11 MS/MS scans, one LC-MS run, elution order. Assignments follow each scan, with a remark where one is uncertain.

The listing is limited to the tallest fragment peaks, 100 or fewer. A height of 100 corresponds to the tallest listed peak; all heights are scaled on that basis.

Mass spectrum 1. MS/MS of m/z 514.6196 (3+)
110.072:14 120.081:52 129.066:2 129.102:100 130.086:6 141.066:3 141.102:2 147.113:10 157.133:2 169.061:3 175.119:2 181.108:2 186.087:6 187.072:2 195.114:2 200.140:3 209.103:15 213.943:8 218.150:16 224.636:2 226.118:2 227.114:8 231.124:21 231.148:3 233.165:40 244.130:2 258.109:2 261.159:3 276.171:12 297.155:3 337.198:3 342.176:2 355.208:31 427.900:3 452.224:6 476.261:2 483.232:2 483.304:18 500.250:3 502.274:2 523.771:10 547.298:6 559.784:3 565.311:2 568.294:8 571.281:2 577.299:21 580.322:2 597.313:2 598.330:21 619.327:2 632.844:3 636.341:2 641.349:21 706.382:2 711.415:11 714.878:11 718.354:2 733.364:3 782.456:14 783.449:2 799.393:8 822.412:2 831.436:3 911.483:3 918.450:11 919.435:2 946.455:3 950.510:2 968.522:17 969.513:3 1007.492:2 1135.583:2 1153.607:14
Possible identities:
#1 IFKGQGEALDKHAK [99%]
Mods: none
Fragment ions: 110.07 = immonium H, 120.08 = immonium F, 129.10 = y1-H2O, 130.09 = y1-NH3, 147.11 = y1, 169.06 = internal-GE-H2O, 181.11 = internal-HA-CO, 186.09 = internal-GQ, 187.07 = internal-GE, 200.14 = y2-H2O, 209.10 = internal-HA, 218.15 = y2, 233.17 = a2, 244.13 = internal-DK, 258.11 = internal-GEA, 261.16 = b2, 276.17 = internal-FK, 337.20 = y3-H2O, 355.21 = y3, 427.90 = y12+++, 452.22 = internal-DKHA, 483.30 = y4, 568.29 = y11-H2O++, 577.30 = y11++, 580.32 = y5-H2O, 598.33 = y5, 632.84 = y12-NH3++, 641.35 = y12++, 711.42 = y6, 714.88 = y13++, 782.46 = y7, 831.44 = b8, 911.48 = y8, 950.51 = y9-H2O, 968.52 = y9, 1135.58 = y11-H2O, 1153.61 = y11

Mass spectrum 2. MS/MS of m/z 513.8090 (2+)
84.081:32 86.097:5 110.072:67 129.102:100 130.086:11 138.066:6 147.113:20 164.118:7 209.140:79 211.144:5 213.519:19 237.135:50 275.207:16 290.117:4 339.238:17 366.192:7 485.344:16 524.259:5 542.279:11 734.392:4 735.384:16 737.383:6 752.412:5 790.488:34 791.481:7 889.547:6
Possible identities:
#1 HVFGTPLKK [99%]
Mods: none
Fragment ions: 84.08 = immonium K-NH3, 86.10 = immonium L/I, 110.07 = immonium H, 129.10 = y1-H2O, 130.09 = y1-NH3, 147.11 = y1, 209.14 = a2, 211.14 = internal-PL, 237.14 = b2, 275.21 = y2, 339.24 = internal-PLK, 366.19 = b3-H2O, 485.34 = y4, 524.26 = b5-H2O, 542.28 = b5, 734.39 = b7-H2O, 752.41 = b7, 790.49 = y7, 889.55 = y8

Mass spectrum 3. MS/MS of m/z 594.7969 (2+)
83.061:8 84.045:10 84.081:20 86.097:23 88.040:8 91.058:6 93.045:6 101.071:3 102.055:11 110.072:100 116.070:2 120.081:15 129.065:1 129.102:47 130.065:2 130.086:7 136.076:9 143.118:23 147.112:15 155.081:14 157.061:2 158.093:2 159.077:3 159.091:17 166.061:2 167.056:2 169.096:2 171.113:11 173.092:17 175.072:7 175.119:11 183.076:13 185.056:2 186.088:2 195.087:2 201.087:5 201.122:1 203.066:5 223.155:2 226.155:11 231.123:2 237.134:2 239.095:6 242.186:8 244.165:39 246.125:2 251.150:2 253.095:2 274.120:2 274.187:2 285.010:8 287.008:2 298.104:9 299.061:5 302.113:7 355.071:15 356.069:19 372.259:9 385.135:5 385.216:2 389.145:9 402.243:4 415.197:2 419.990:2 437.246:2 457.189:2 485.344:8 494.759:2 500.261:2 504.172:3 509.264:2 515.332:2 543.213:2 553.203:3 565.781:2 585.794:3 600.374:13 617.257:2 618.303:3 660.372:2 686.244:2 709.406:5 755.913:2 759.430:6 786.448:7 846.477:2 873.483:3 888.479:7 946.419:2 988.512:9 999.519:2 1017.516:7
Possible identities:
#1 EADSWDLKPK [99%]
Mods: none
Fragment ions: 84.05 = immonium E-H2O, 84.08 = immonium K-NH3, 86.10 = immonium L/I, 88.04 = immonium D, 102.06 = a1, 129.10 = y1-H2O, 130.09 = y1-NH3, 147.11 = y1, 159.09 = immonium W, 173.09 = a2, 183.08 = b2-H2O, 201.09 = b2, 226.16 = y2-H2O, 244.17 = y2, 298.10 = b3-H2O, 372.26 = y3, 385.14 = b4-H2O, 385.22 = y6-NH3++, 389.15 = internal-DSW, 415.20 = internal-WDL, 437.25 = y7++, 485.34 = y4, 494.76 = y8++, 504.17 = internal-DSWD, 585.79 = prec-H2O++, 600.37 = y5, 686.24 = b6-H2O, 786.45 = y6, 873.48 = y7, 988.51 = y8

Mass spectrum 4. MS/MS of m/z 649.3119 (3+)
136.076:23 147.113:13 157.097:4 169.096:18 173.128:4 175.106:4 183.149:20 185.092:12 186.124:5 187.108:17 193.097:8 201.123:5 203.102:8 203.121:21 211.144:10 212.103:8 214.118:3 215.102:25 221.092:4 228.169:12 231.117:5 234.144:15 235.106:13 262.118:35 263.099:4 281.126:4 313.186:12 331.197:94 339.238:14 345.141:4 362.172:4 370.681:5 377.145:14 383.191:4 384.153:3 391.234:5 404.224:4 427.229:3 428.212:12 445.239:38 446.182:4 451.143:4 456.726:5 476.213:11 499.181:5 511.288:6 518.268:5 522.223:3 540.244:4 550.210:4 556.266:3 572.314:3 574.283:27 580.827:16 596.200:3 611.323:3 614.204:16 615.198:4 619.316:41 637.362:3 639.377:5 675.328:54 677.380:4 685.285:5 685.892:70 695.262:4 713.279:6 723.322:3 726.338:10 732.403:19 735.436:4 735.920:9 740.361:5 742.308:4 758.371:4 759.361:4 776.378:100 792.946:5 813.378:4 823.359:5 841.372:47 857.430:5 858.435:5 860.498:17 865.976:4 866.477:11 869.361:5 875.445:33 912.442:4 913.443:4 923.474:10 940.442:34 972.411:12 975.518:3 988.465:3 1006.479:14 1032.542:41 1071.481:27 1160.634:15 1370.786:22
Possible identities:
#1 VKYGYDDVMVTTENPSK [99%]
Mods: none
Fragment ions: 136.08 = immonium Y, 147.11 = y1, 157.10 = y3-H2O++, 173.13 = internal-VT-CO, 175.11 = internal-TT-CO, 185.09 = internal-PS, 193.10 = internal-YG-CO, 201.12 = internal-VT, 203.10 = internal-TT, 203.12 = internal-VM-CO, 211.14 = b2-NH3, 212.10 = internal-NP, 214.12 = y4-H2O++, 221.09 = internal-YG, 228.17 = b2, 231.12 = internal-VM, 234.14 = y2, 313.19 = y3-H2O, 331.20 = y3, 345.14 = internal-TEN, 384.15 = internal-YGY, 391.23 = b3, 427.23 = y4-H2O, 428.21 = y4-NH3, 445.24 = y4, 451.14 = internal-GYDD, 499.18 = internal-YGYD, 556.27 = y5-H2O, 574.28 = y5, 611.32 = b5, 675.33 = y6, 726.34 = b6, 758.37 = y7-H2O, 776.38 = y7, 813.38 = a7, 823.36 = b7-H2O, 841.37 = b7, 857.43 = y8-H2O, 858.44 = y8-H2O 13C, 875.45 = y8, 912.44 = a8, 913.44 = a8 13C, 940.44 = b8, 988.47 = y9-H2O, 1006.48 = y9, 1071.48 = b9
Another precursor seems to contribute: VDFNVPLKGDKITNTQR, charge 3, m/z 649.02; its peaks: 215.10 = b2, 362.17 = b3, 404.22 = y3, 476.21 = b4, 518.27 = y4, 619.32 = y5, 732.40 = y6, 860.50 = y7, 975.52 = y8, 1032.54 = y9, 1160.63 = y10

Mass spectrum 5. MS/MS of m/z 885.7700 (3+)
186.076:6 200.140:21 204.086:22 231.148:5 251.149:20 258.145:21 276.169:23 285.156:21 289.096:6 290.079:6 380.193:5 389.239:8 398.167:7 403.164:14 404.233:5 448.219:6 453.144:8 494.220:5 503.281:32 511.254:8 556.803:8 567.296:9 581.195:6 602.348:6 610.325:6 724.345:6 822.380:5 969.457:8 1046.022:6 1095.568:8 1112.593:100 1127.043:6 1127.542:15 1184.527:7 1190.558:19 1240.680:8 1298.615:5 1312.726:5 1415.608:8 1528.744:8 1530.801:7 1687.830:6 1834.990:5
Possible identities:
#1 FKGAYC[+57.0215]EISAGC[+57.0215]AKPEGNLVNLEK [90%]
Mods: carbamidomethylation on C6 and carbamidomethylation on C12
Fragment ions: 200.14 = internal-AK, 258.15 = y2-H2O, 276.17 = b2, 285.16 = internal-GNL, 289.10 = internal-AGC[+57.0215], 290.08 = internal-C[+57.0215]E, 389.24 = y3, 398.17 = internal-PEGN, 403.16 = internal-C[+57.0215]EI, 404.23 = b4, 453.14 = internal-YC[+57.0215]E, 503.28 = y4, 511.25 = internal-PEGNL, 556.80 = y10++, 567.30 = b5, 602.35 = y5, 969.46 = b8, 1095.57 = y10-NH3, 1112.59 = y10, 1184.53 = b11, 1190.56 = b22++, 1240.68 = y11, 1415.61 = b13

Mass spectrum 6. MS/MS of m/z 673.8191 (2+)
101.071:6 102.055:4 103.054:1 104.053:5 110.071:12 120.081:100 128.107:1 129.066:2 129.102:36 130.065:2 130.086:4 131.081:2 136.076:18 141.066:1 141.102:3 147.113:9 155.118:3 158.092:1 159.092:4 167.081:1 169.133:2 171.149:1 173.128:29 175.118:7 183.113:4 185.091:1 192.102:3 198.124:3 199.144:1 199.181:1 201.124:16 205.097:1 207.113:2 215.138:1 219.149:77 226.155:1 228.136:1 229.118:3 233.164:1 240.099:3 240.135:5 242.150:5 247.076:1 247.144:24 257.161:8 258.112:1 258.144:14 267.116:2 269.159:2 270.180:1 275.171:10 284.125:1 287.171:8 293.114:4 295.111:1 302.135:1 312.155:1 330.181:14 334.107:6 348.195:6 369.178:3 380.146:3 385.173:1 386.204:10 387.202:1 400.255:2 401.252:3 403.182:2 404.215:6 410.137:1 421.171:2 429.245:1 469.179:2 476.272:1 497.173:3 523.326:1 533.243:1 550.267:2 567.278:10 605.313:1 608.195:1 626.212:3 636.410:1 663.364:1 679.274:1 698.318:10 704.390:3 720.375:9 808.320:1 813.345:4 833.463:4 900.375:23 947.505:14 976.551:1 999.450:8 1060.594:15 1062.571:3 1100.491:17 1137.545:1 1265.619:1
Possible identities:
#1 FVTVSDMYEQK [99%]
Mods: none
Fragment ions: 101.07 = immonium Q, 102.06 = immonium E, 104.05 = immonium M, 120.08 = immonium F, 129.10 = y1-H2O, 130.09 = y1-NH3, 136.08 = immonium Y, 147.11 = y1, 173.13 = internal-VT-CO, 183.11 = internal-VT-H2O, 201.12 = internal-VT, 219.15 = a2, 247.08 = internal-DM, 247.14 = b2, 257.16 = y2-H2O, 258.14 = y2-NH3, 267.12 = internal-MY-CO, 275.17 = y2, 284.13 = internal-VSD-H2O, 293.11 = internal-YE, 295.11 = internal-MY, 302.14 = internal-VSD, 330.18 = b3-H2O, 334.11 = internal-SDM, 348.20 = b3, 386.20 = y3-H2O, 403.18 = internal-TVSD, 404.22 = y3, 410.14 = internal-DMY, 421.17 = internal-YEQ, 429.25 = b4-H2O, 497.17 = internal-SDMY, 567.28 = y4, 698.32 = y5, 813.35 = y6, 900.38 = y7, 999.45 = y8, 1100.49 = y9
Another precursor seems to contribute: KPSPILEQSSM[+15.9949]VVETVEK, charge 3, m/z 673.02; its peaks: 226.16 = b2, 476.27 = y4, 523.33 = b5, 605.31 = y5, 636.41 = b6

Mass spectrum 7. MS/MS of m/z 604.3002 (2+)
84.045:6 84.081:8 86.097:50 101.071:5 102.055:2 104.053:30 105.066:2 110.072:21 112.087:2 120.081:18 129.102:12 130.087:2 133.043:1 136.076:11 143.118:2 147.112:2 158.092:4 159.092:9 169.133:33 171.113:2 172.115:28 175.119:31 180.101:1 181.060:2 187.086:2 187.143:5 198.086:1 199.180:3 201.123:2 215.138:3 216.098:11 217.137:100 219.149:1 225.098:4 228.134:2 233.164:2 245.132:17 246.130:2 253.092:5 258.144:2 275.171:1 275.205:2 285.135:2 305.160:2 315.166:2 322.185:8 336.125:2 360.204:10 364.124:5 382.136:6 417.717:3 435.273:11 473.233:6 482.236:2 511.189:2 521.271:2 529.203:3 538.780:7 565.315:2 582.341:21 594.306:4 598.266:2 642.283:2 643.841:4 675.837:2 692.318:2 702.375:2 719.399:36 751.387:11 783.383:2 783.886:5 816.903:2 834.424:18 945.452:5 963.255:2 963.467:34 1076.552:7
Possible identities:
#1 MIEDHFLFR [99%]
Mods: none
Fragment ions: 84.05 = immonium E-H2O, 86.10 = immonium L/I, 102.06 = immonium E, 104.05 = immonium M, 110.07 = immonium H, 112.09 = immonium R-NH3, 120.08 = immonium F, 158.09 = y1-NH3, 175.12 = y1, 217.14 = a2, 225.10 = internal-DH-CO, 245.13 = b2, 253.09 = internal-DH, 285.14 = internal-HF, 305.16 = y2-NH3, 322.19 = y2, 360.20 = y5++, 364.12 = internal-EDH-H2O, 382.14 = internal-EDH, 417.72 = y6++, 435.27 = y3, 473.23 = y7-H2O++, 482.24 = y7++, 529.20 = internal-EDHF, 538.78 = y8++, 565.32 = y4-NH3, 582.34 = y4, 702.38 = y5-NH3, 719.40 = y5, 834.42 = y6, 945.45 = y7-H2O, 963.47 = y7, 1076.55 = y8

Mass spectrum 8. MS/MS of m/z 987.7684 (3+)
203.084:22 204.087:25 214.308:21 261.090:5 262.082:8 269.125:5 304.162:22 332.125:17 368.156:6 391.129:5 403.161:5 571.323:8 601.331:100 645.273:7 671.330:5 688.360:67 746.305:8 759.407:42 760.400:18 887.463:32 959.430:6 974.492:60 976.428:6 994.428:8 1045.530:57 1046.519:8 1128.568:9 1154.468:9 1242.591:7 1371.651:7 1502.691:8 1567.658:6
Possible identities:
#1 AMEAGGQTTFC[+57.0215]LQM[+15.9949]ENMASQASPSIER [55%]
#2 AMEAGGQTTFC[+57.0215]LQMENM[+15.9949]ASQASPSIER [45%]
Same sequence; the site is what is uncertain.
Fragment ions (best match): 203.08 = b2, 261.09 = internal-ME, 304.16 = y2, 332.13 = b3, 391.13 = internal-M[+15.9949]EN, 403.16 = b4, 601.33 = y5, 645.27 = b7, 671.33 = y6-NH3, 688.36 = y6, 746.31 = b8, 759.41 = y7, 887.46 = y8, 974.49 = y9, 976.43 = b10-H2O, 994.43 = b10, 1045.53 = y10, 1154.47 = b11, 1502.69 = y14-CH4SO

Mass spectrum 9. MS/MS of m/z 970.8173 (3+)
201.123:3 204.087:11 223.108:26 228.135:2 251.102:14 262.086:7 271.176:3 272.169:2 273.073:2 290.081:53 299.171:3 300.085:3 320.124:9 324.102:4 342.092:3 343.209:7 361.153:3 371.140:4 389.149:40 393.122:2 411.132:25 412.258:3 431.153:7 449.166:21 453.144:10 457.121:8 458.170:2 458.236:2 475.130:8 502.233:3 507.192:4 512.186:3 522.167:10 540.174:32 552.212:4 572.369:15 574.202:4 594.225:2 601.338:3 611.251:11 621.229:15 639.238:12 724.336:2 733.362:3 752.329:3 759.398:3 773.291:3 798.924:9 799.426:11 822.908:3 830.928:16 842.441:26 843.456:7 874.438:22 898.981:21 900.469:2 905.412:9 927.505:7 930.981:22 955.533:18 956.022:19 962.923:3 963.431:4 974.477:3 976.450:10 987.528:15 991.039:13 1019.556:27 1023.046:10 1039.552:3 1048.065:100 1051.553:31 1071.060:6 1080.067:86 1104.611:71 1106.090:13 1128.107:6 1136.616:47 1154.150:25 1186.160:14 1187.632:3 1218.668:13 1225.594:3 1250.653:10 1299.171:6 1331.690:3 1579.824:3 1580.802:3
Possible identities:
#1 SYC[+57.0215]EVLGGALLSPVSQSM[+15.9949]ATAAEGALRR [90%]
Mods: carbamidomethylation on C3 and oxidation on M18
Fragment ions: 223.11 = a2, 228.14 = internal-LGG, 251.10 = b2, 299.17 = internal-LGGA, 320.12 = internal-M[+15.9949]AT, 371.14 = internal-C[+57.0215]EV-H2O, 389.15 = internal-C[+57.0215]EV, 393.12 = b3-H2O, 411.13 = b3, 453.14 = internal-YC[+57.0215]E, 502.23 = internal-C[+57.0215]EVL, 522.17 = b4-H2O, 540.17 = b4, 552.21 = internal-YC[+57.0215]EV, 572.37 = y5, 611.25 = a5, 621.23 = b5-H2O, 639.24 = b5, 724.34 = a6, 752.33 = b6, 798.92 = y16-CH4SO++, 799.43 = y16-CH4SO++ 13C, 830.93 = y16++, 842.44 = y17-CH4SO++, 874.44 = y17++, 898.98 = y18-CH4SO++, 927.51 = y9-NH3, 930.98 = y18++, 987.53 = y19++, 991.04 = y20-CH4SO++, 1019.56 = y21-CH4SO++, 1023.05 = y20++, 1048.07 = y22-CH4SO++, 1051.55 = y21++, 1071.06 = y22-H2O++, 1080.07 = y22++, 1104.61 = y23-CH4SO++, 1128.11 = y23-NH3++, 1136.62 = y23++, 1186.16 = y24++, 1218.67 = y25-CH4SO++, 1250.65 = y25++

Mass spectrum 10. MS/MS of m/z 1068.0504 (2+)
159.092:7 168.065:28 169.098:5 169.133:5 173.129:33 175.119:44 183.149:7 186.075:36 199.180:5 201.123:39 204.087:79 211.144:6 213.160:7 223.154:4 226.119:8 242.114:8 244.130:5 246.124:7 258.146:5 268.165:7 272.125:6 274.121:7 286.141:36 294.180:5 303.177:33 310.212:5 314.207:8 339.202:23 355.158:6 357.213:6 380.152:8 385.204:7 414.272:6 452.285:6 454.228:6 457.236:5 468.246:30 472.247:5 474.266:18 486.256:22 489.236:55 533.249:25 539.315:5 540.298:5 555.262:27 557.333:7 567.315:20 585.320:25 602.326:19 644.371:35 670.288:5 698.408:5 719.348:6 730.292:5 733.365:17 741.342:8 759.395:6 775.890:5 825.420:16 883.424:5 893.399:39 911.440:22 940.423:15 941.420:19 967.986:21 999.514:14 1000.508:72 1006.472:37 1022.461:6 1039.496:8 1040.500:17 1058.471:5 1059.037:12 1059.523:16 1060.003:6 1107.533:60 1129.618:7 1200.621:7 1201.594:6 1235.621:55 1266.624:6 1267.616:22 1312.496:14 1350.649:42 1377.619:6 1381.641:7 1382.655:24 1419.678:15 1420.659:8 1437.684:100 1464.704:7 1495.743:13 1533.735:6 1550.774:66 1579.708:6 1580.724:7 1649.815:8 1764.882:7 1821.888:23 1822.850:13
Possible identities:
#1 SLLGDVLSDKTLC[+57.0215]MIGEQR [99%]
Mods: carbamidomethylation on C13
Fragment ions: 173.13 = a2, 175.12 = y1, 201.12 = b2, 213.16 = internal-VL, 244.13 = internal-DK, 246.12 = internal-LC[+57.0215]-CO, 272.13 = internal-GDV, 274.12 = internal-LC[+57.0215], 286.14 = internal-LGD, 303.18 = y2, 314.21 = b3, 468.25 = b5-H2O, 486.26 = b5, 489.24 = y4, 557.33 = a6, 567.32 = b6-H2O, 585.32 = b6, 602.33 = y5, 698.41 = b7, 719.35 = y12++, 733.37 = y6, 775.89 = y13++, 825.42 = y14++, 893.40 = y7, 911.44 = y16++, 967.99 = y17++, 1006.47 = y8, 1059.04 = prec-H2O++, 1059.52 = prec-NH3++, 1107.53 = y9, 1129.62 = b11, 1235.62 = y10, 1350.65 = y11, 1419.68 = y12-H2O, 1420.66 = y12-NH3, 1437.68 = y12, 1533.74 = b14, 1550.77 = y13, 1649.82 = y14, 1764.88 = y15, 1821.89 = y16

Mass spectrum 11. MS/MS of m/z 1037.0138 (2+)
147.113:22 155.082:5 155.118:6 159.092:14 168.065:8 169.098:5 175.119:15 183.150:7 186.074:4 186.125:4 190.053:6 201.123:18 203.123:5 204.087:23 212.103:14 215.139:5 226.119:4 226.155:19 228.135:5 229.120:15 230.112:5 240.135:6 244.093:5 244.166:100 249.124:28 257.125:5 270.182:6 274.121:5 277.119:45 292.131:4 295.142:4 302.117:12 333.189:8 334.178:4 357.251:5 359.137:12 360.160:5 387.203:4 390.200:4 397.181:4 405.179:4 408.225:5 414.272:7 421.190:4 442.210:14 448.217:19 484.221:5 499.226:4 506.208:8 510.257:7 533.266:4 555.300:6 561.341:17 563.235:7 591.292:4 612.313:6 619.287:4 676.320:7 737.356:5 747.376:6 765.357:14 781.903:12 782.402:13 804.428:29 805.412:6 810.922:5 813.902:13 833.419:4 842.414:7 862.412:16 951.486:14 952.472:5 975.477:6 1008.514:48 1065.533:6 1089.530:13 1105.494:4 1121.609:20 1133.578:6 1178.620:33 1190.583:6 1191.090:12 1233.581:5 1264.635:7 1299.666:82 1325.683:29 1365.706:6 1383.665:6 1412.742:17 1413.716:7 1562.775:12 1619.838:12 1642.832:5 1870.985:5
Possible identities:
#1 FEIGPGM[+15.9949]FGLGFGGEFGLPK [99%]
Mods: oxidation on M7
Fragment ions: 147.11 = y1, 212.10 = internal-GPG, 226.16 = y2-H2O, 228.14 = internal-GLG, 244.09 = internal-GGE, 244.17 = y2, 249.12 = a2, 277.12 = b2, 302.12 = internal-PGM[+15.9949], 357.25 = y3, 359.14 = internal-GPGM[+15.9949], 390.20 = b3, 414.27 = y4, 506.21 = internal-PGM[+15.9949]FG, 561.34 = y5, 619.29 = internal-PGM[+15.9949]FGL, 781.90 = y16-CH4SO++, 782.40 = y16-CH4SO++ 13C, 804.43 = y8, 813.90 = y16++, 833.42 = y17-H2O++, 842.41 = y17++, 951.49 = y9, 1008.51 = y10, 1121.61 = y11, 1178.62 = y12, 1325.68 = y13

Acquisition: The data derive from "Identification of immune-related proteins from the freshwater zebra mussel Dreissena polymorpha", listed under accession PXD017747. Sample: Dreissena polymorpha. Cleavage enzyme: trypsin. These spectra were measured on Q Exactive HF.